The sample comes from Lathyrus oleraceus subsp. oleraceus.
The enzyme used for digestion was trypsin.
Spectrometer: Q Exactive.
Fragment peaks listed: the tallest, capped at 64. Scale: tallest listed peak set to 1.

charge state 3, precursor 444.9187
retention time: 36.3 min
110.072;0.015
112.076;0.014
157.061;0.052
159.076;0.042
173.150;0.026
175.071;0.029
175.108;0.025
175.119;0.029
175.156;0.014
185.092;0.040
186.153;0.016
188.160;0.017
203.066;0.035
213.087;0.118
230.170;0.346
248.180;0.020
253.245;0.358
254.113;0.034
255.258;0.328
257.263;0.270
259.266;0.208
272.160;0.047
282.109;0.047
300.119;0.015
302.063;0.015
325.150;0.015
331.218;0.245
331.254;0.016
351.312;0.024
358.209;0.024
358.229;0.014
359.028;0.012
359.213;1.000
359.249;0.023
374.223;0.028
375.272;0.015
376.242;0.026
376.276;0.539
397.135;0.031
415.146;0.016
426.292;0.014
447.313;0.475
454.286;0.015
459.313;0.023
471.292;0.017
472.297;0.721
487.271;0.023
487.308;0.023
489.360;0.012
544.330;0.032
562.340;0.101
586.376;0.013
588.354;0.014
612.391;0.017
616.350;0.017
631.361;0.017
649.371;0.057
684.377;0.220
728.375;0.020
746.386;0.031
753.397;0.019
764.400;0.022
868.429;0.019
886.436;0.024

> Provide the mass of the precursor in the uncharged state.
1331.734 Da, from (m/z − 1.00728) × 3.

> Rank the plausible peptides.
[+229.1629]-EIPDSDAK[+229.1629]
Confidence: firm, 99%
Lower-ranked matches: none found

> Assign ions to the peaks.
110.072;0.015 n/a
112.076;0.014 n/a
157.061;0.052 n/a
159.076;0.042 n/a
173.150;0.026 n/a
175.071;0.029 internal-DS-CO
175.108;0.025 n/a
175.119;0.029 n/a
175.156;0.014 n/a
185.092;0.040 internal-PD-CO
186.153;0.016 n/a
188.160;0.017 n/a
203.066;0.035 internal-DS
213.087;0.118 internal-PD
230.170;0.346 tag ion
248.180;0.020 n/a
253.245;0.358 n/a
254.113;0.034 n/a
255.258;0.328 n/a
257.263;0.270 n/a
259.266;0.208 n/a
272.160;0.047 n/a
282.109;0.047 internal-PDS-H2O
300.119;0.015 internal-PDS
302.063;0.015 n/a
325.150;0.015 n/a
331.218;0.245 a1
331.254;0.016 n/a
351.312;0.024 n/a
358.209;0.024 n/a
358.229;0.014 n/a
359.028;0.012 n/a
359.213;1.000 b1
359.249;0.023 y1-NH3
374.223;0.028 n/a
375.272;0.015 n/a
376.242;0.026 n/a
376.276;0.539 y1
397.135;0.031 n/a
415.146;0.016 internal-PDSD
426.292;0.014 n/a
447.313;0.475 y2
454.286;0.015 b2-H2O
459.313;0.023 n/a
471.292;0.017 n/a
472.297;0.721 b2
487.271;0.023 n/a
487.308;0.023 n/a
489.360;0.012 n/a
544.330;0.032 y3-H2O
562.340;0.101 y3
586.376;0.013 n/a
588.354;0.014 n/a
612.391;0.017 n/a
616.350;0.017 n/a
631.361;0.017 y4-H2O
649.371;0.057 y4
684.377;0.220 b4
728.375;0.020 n/a
746.386;0.031 y5-H2O
753.397;0.019 b5-H2O
764.400;0.022 y5
868.429;0.019 b6-H2O
886.436;0.024 b6

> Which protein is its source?
Calreticulin (KIW84_064128, A0A9D4WAS3, Pisum sativum), residues 247 to 254.

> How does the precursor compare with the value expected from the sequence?
That is an error of +0.3 ppm, since the calculated m/z is 444.9186.

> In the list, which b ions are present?
b1, b2, b4 and b6.

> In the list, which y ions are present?
y1, y2, y3, y4 and y5.